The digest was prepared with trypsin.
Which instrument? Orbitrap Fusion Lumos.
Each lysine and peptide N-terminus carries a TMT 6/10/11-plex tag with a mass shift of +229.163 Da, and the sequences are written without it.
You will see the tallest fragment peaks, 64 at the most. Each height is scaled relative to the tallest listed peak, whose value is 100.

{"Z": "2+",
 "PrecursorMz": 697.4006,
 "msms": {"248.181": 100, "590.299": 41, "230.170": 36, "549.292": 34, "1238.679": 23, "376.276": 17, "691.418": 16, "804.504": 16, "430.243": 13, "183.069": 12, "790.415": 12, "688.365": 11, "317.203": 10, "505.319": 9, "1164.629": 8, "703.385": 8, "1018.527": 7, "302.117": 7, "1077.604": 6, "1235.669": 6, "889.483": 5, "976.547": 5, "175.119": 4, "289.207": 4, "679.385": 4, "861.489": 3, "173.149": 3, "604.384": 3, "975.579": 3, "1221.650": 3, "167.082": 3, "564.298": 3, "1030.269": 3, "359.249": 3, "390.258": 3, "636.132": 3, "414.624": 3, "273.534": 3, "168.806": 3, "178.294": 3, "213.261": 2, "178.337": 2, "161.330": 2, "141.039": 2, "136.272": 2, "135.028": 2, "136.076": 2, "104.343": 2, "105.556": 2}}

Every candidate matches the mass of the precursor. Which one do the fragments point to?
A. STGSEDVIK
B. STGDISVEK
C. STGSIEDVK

B, which is STGDISVEK. Totals of matched b and y ions: 5 for A, 13 for B and 5 for C.

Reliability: confident
Fragment ions: 376.276 -> y1, 505.319 -> y2, 604.384 -> y3, 691.418 -> y4, 804.504 -> y5, 976.547 -> y7, 1077.604 -> y8, 317.203 -> b1, 590.299 -> b4, 703.385 -> b5, 790.415 -> b6, 889.483 -> b7, 1018.527 -> b8, 359.249 -> y1-NH3, 289.207 -> a1, 390.258 -> a2, 861.489 -> a7, 230.170 -> cleaved tag